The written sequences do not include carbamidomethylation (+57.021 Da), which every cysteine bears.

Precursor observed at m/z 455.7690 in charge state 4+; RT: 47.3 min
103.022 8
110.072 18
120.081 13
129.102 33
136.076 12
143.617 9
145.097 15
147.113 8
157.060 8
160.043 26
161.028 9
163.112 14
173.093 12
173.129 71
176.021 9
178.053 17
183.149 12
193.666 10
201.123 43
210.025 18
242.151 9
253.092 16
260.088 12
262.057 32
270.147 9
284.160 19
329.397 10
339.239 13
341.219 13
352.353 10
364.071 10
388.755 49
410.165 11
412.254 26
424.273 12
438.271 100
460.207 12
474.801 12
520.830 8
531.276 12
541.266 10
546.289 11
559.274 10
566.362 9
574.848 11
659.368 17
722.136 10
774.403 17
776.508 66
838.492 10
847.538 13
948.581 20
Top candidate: LSSDGVLSITAPLKPPPK
Confidence in the match: near certain
Calculated monoisotopic mass: 1819.0455 Da
Intensity explained: 59%
Order taken from the database: L1-S2, S3-G5, S8-I9, P12-L13
Peaks accounted for: 129.10 y1-H2O, 145.10 int TA-CO, 147.11 y1, 173.09 int TA, 173.13 a2, 201.12 b2, 260.09 int SDG, 270.15 b3-H2O, 339.24 int PLK, 341.22 y3, 388.76 y7++, 424.27 y8++, 438.27 y4, 460.21 b5, 474.80 y9++, 531.28 a6, 541.27 b6-H2O, 559.27 b6, 566.36 y5, 574.85 y11++, 776.51 y7, 847.54 y8, 948.58 y9

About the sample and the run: Protease: trypsin. The fragmentation method was HCD, and the measurements were made on Q Exactive.